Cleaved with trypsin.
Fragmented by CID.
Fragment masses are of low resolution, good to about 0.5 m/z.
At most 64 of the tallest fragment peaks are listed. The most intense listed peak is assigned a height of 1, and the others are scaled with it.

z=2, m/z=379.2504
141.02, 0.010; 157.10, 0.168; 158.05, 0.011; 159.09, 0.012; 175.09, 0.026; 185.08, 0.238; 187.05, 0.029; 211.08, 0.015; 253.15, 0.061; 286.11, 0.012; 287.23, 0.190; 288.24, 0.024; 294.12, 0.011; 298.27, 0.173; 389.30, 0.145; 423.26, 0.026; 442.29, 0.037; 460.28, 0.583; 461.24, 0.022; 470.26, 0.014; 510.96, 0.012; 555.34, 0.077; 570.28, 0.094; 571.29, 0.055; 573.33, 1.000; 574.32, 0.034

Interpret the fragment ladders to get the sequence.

Precursor neutral mass is 756.486 Da (m/z 379.2504, charge state 2+).

y ladder (C-terminus first), start = water + proton (19.018):
y1 175.09: +156.07 = R
y3 389.30: +214.21 = a gap that could be D + V, or L/I + T
y4 460.28: +70.98 = A
y5 573.33: +113.05 = L/I
What is left from the last y ion to MH+: 184.16 = a gap that could be A + L/I, or P + S

b series, N-terminal end first, starting from the mass of a proton (1.007):
b2 185.08: +184.07 = a gap that could be A + L/I, or P + S
b3 298.27: +113.19 = L/I
b5 470.26: +171.99 = a gap that could be A + T, or D + G
Gap from the last b ion to MH+ - H2O: 269.22 = a gap that could be L/I + R

Between the cleavages of b 470.26 and y 389.30, by the precursor mass: 101.06 = T
Between the cleavages of b 470.26 and y 175.09, by the precursor mass: 113.15 = L/I

Combined: [184.07]LATLR. These steps give only the mass of each gap. Any L could be I.

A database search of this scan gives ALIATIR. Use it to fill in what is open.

- AL: calculated 184.121, observed 184.07
The peptide's calculated mass is 756.486 Da.

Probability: 0.99
Peaks accounted for:
573.33	y5+
460.28	y4+
185.08	b2+
287.23	y5++
298.27	b3+
157.10	a2+ or y1-H2O+
389.30	y3+
574.32	y5+ M+1
175.09	y1+
461.24	y4+ M+1
470.26	b5+